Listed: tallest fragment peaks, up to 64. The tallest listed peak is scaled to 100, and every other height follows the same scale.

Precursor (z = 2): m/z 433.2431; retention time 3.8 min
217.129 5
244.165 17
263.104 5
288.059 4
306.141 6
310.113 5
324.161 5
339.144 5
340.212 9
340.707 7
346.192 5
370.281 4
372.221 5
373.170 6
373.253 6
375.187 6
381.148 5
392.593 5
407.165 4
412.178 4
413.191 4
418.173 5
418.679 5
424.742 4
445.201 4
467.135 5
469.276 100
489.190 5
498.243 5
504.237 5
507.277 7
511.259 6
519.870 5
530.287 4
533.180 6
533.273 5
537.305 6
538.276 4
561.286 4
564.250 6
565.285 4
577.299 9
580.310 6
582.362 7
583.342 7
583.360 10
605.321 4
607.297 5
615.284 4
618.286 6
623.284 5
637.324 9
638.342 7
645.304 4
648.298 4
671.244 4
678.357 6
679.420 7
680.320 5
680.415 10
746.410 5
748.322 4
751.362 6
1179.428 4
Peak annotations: 244.17 = y(2), 372.22 = y(3), 469.28 = y(4), 582.36 = y(5), 679.42 = y(6), 340.21 = y(6) 2+
Putative peptide: GEPIPQPK
P(correct): 98%
Modified residues: none | Chemical formula: C39H64N10O12 | Precursor mass error: +1.3 ppm | Explained intensity: 32% | Backbone bonds with an ion: 5 of 7 | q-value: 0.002 | From protein: Fatty acid hydroxylase domain-containing protein (CHGG_10107, Q2GPJ7) | Residues: 314-321 | Species: Chaetomium globosum | Precursor neutral mass: 864.472 Da | Order taken from the database: G1-E2, P7-K8

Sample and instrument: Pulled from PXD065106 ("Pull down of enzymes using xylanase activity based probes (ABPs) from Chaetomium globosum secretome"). Species sampled: Chaetomium globosum. Recorded for this sample: material: secretome; medium: Mandels medium with 10 g/L arabinoxylan; extract: streptavidin bead pull-down, tryptic digest. Cleavage enzyme: trypsin. The instrument in this experiment was timsTOF HT.